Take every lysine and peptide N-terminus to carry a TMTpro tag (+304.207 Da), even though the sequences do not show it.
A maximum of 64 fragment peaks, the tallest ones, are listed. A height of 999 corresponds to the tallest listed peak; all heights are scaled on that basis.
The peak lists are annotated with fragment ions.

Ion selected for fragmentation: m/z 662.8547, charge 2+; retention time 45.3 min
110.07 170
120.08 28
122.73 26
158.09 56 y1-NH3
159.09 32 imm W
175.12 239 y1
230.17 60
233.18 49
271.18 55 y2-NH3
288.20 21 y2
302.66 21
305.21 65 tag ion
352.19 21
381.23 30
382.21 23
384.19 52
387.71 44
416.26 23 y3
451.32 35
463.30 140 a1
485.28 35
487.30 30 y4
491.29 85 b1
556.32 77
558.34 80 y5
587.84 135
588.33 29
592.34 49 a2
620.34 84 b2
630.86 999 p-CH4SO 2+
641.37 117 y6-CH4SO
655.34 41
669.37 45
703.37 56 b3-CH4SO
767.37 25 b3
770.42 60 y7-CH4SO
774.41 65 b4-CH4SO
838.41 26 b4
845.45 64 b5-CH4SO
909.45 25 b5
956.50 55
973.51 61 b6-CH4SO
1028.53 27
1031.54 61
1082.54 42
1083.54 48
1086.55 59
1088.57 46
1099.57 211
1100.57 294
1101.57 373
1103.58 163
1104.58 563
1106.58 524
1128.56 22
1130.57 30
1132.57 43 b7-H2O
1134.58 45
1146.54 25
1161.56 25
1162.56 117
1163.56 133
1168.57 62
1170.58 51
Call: WEM[Oxidation]AAQLR
Estimated probability: 0.99
Formula: C52[13C]7H94N14[15N]2O16S | Calculated monoisotopic mass: 1323.6930 Da | Bonds covered: 7 of 7 | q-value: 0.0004 | Organism: Mus musculus | Residues whose order the peaks leave open: none

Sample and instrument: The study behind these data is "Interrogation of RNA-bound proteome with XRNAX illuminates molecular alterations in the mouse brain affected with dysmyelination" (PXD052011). Species: Mus musculus. Sample conditions: material: whole brain. Digested with trypsin. The spectra come from Q Exactive HF-X, and fragmentation was by HCD.